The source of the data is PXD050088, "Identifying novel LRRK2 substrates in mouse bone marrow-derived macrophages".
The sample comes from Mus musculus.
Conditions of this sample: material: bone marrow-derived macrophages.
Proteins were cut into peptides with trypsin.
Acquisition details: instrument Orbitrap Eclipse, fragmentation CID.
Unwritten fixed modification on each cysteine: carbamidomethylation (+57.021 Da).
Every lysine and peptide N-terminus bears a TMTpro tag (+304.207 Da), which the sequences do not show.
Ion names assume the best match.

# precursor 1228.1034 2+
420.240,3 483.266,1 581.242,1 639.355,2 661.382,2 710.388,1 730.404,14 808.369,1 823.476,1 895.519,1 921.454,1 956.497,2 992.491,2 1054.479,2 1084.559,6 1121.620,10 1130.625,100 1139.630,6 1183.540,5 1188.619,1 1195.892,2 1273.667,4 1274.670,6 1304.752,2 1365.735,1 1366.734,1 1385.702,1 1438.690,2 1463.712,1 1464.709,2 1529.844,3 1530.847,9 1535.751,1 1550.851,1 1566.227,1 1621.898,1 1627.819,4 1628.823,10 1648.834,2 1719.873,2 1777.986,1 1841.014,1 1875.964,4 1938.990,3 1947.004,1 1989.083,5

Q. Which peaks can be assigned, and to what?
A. {"581.242": "y5", "808.369": "y8 +AGV", "921.454": "y9 +L", "992.491": "y10 +A", "1273.667": "y13 +PAL", "1627.819": "y16 +PEQ", "420.240": "b1 +D", "661.382": "b4 +AGL", "1054.479": "b7 +S[Phospho]PE", "1463.712": "b11", "483.266": "y5-H3PO4", "639.355": "y7-H3PO4", "710.388": "y8-H3PO4", "823.476": "y9-H3PO4", "1529.844": "y16-H3PO4", "730.404": "b5-H3PO4", "956.497": "b7-H3PO4", "1084.559": "b8-H3PO4", "1365.735": "b11-H3PO4", "1274.670": "y13 isotope", "1366.734": "b11-H3PO4 isotope", "1464.709": "b11 isotope"}

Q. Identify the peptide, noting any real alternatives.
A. DAGLS[Phospho]PEQPALALAGVAAS[Phospho]PR
Match probability: 0.99
Alternative assignments: none found